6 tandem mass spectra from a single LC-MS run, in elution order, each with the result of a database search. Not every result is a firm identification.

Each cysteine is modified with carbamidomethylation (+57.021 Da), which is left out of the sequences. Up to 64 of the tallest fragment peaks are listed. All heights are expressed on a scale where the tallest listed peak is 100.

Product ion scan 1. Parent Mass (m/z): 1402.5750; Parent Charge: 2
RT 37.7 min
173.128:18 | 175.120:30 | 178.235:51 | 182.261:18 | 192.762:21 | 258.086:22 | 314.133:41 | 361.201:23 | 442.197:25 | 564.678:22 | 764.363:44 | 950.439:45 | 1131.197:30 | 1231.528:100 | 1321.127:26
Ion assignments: 175.120: y1 | 361.201: y2 | 764.363: y6 | 950.439: y8 | 1231.528: y11-H3PO4 | 173.128: a2 | 314.133: int. PES | 442.197: int. PESQ
Putative peptide: SLEPESQQSSAENSPS[+79.9663]DGESSQTWR via the M+1 peak - 55%

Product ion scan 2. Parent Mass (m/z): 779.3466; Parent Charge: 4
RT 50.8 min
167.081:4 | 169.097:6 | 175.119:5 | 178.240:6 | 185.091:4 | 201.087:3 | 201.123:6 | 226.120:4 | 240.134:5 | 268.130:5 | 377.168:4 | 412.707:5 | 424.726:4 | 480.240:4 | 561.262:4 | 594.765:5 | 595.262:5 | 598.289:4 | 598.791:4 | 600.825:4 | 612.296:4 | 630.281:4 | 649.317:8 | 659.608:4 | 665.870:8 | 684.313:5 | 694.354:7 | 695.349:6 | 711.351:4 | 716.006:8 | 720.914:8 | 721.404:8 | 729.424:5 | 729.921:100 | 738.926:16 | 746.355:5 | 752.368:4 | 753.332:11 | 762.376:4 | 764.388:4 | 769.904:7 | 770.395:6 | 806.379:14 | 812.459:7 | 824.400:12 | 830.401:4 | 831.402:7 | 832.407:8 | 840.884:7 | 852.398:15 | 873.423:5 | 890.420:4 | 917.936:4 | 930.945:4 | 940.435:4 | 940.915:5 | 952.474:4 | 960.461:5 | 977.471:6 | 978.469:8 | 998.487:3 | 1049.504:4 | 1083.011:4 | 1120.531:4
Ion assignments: 175.119: y1 | 424.726: y7^2 | 598.289: y10^2 | 684.313: y12^2 | 806.379: y14^2 | 659.608: y17^3 | 753.332: b7 | 377.168: b7^2 | 852.398: b8 | 960.461: y8-NH3 | 480.240: y8-H2O^2 | 840.884: y15-H3PO4^2 | 824.400: a8 | 598.791: y10^2 13C
Putative peptide: EGTGRDHVPSTPTS[+79.9663]PFGDSMESSTELRR via the M+1 peak - 75%; EGTGRDHVPST[+79.9663]PTSPFGDSMESSTELRR via the M+1 peak - 5%
These differ only in where the modification sits.

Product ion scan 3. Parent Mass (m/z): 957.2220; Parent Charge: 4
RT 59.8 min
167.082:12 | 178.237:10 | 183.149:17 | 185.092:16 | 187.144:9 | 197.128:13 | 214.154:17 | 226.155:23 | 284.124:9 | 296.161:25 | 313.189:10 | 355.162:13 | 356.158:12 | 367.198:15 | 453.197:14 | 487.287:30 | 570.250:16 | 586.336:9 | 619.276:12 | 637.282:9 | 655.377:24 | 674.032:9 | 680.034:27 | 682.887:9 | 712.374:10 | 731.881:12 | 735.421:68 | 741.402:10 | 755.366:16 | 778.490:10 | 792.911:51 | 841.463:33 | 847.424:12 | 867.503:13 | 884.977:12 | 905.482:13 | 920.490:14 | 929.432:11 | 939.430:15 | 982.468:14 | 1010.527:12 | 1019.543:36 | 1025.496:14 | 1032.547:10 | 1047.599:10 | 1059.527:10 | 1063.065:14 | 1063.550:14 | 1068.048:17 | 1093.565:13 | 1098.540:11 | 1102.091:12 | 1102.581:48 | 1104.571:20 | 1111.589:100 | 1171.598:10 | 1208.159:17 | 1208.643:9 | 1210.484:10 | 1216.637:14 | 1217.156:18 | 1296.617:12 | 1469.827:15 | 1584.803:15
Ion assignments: 1047.599: y10 | 1469.827: y14 | 735.421: y14^2 | 841.463: y16^2 | 884.977: y17^2 | 920.490: y18^2 | 1059.527: y20^2 | 1010.527: y20-H3PO4^2 | 1102.581: y22-H3PO4^2 | 1032.547: b10-H3PO4 | 1216.637: b12-H3PO4 | 453.197: int. PPEE | 637.282: int. PSPPEE
Putative peptide: IAKT[+79.9663]PSPPEEPSPLPSPT[+79.9663]ASPN[+0.9840]HTLAPASPAPVRPR - 75%

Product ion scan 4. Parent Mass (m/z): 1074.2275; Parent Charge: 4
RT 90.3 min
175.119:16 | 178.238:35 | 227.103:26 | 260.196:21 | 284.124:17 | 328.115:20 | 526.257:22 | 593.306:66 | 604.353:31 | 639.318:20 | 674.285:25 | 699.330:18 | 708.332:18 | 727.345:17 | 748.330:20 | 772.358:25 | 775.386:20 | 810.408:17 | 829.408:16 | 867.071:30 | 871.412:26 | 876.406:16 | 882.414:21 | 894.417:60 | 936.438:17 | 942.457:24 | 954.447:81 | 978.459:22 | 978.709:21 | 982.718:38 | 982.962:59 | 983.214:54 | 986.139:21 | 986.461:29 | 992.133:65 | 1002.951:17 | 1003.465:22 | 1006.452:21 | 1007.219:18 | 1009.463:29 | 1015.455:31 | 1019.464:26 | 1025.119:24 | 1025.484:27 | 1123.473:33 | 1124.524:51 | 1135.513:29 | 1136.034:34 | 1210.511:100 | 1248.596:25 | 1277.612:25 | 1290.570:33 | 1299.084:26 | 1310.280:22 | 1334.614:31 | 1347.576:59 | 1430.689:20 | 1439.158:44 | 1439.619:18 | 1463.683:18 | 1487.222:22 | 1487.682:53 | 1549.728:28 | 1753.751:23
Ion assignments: 175.119: y1 | 593.306: y5 | 708.332: y6 | 894.417: y7 | 1123.473: y9 | 1210.511: y10 | 1347.576: y11 | 674.285: y11^2 | 1135.513: y18^2 | 1299.084: y21^2 | 942.457: b10 | 876.406: y7-H2O | 1290.570: y21-NH3^2 | 810.408: b9-NH3 | 328.115: int. PDD
Putative peptide: GLPSAGSKEDVT[+79.9663]PPLS[+79.9663]PDDLKYIEEFHSNDWDYASPR via the M+1 peak - 85%

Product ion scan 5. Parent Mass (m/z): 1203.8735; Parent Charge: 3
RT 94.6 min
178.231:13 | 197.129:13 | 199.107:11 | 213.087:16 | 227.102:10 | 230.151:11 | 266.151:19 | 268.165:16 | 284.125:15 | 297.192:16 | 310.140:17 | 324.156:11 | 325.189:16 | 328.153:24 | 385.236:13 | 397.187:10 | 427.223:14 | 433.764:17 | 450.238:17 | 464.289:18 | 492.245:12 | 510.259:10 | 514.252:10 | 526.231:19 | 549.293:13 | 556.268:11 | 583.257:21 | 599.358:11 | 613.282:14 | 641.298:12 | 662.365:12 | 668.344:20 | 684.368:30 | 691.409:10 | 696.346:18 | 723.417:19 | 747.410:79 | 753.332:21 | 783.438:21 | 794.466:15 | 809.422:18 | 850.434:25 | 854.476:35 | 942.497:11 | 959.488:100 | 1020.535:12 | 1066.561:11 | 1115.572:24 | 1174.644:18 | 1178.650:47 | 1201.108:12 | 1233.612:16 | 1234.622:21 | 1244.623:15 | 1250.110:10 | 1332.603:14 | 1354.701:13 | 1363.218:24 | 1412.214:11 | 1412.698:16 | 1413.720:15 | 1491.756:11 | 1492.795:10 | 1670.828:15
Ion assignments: 450.238: y4 | 747.410: y7 | 959.488: y9 | 1115.572: y11 | 1244.623: y12 | 1670.828: y16 | 230.151: y2-H2O | 266.151: y5-H2O^2 | 549.293: y11-H2O^2 | 310.140: int. PDP | 328.153: int. PTE | 510.259: int. PDPTV | 613.282: int. PTEVEG | 641.298: int. PDPTVM
Putative peptide: EMT[+79.9663]KWNSNDFIDAFASPTEVEGVPDPTVMATK via the M+2 peak - 25%; EMTKWNS[+79.9663]NDFIDAFASPTEVEGVPDPTVMATK via the M+2 peak - 20%; EMTKWNSNDFIDAFAS[+79.9663]PTEVEGVPDPTVMATK via the M+2 peak - 10%
These differ only in where the modification sits.

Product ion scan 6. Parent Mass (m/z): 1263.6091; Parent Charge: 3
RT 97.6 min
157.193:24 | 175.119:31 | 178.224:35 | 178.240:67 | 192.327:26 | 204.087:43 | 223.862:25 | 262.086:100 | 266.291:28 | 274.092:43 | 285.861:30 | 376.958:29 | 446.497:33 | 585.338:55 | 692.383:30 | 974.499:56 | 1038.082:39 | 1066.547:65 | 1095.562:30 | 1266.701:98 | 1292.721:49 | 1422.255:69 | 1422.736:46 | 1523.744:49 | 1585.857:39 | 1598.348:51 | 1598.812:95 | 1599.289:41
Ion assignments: 175.119: y1 | 585.338: y5 | 1266.701: y12 | 1038.082: y19^2 | 262.086: b2
Putative peptide: TCFS[+79.9663]PASDGSDFTFLRPLSVQQPSALALEPEALR via the M+1 peak - 20%; TCFS[+79.9663]PASDGSDFTFLRPLSVQQ[+0.9840]PSALALEPEALR - 15%; TCFS[+79.9663]PASDGSDFTFLRPLSVQ[+0.9840]QPSALALEPEALR - 15%
A deamidated peptide is hard to tell from a heavier isotope of the unmodified one.

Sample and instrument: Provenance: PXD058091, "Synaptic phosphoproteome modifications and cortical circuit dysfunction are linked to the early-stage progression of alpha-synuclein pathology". The biological material was derived from Mus musculus. Conditions of this sample: strain: C57; material: sensorimotor cortex homogenate; treatment: alpha-synuclein preformed fibrils; time: 3 months post-injection; extract: phosphopeptide enrichment (PolyMAC). Protease for the digest: trypsin. Measured on Orbitrap Fusion Lumos (HCD).